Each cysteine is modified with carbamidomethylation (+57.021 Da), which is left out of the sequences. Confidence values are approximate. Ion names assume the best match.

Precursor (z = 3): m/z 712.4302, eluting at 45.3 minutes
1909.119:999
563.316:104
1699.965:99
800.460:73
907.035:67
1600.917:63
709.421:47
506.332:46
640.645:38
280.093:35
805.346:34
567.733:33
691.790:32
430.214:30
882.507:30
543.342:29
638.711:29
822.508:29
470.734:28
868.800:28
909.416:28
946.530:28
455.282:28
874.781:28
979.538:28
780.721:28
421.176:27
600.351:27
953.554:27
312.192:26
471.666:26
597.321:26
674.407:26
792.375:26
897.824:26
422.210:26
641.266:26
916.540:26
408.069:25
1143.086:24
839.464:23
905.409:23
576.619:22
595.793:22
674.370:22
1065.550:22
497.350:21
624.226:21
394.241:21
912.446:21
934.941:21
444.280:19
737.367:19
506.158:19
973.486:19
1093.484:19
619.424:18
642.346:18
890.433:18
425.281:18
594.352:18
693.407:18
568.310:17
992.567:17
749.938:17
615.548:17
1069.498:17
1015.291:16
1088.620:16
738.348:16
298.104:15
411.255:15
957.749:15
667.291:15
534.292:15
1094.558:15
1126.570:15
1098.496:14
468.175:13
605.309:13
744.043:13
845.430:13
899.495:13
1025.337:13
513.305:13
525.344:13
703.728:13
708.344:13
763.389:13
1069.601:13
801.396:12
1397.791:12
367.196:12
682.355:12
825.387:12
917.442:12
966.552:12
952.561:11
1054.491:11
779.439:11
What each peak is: {"y3": 367.196, "y5": 563.316, "y14(2+)": 749.938, "y15(2+)": 800.460, "y18": 1909.119, "y10-H2O": 1069.601, "b6-H2O": 619.424}
Suggested sequence: LIPLVTLNALEGKPLPVYGK
Certainty: probable, 90%
Share of listed intensity explained: 37% | Bond coverage: 5 of 19 | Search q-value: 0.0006 | Protein: dTDP-glucose 4,6-dehydratase (rfbB, A0A0H3CDX1) | Order taken from the database: P3-V5, L7-L15, P16-V17, Y18-K20

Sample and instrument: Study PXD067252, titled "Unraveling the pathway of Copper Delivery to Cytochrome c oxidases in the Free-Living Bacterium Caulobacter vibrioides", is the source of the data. Species sampled: Caulobacter vibrioides NA1000. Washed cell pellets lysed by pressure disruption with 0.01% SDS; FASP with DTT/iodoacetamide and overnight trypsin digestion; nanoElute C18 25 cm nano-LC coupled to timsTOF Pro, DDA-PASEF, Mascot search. The proteins had been digested by trypsin. The measurements were made on timsTOF Pro.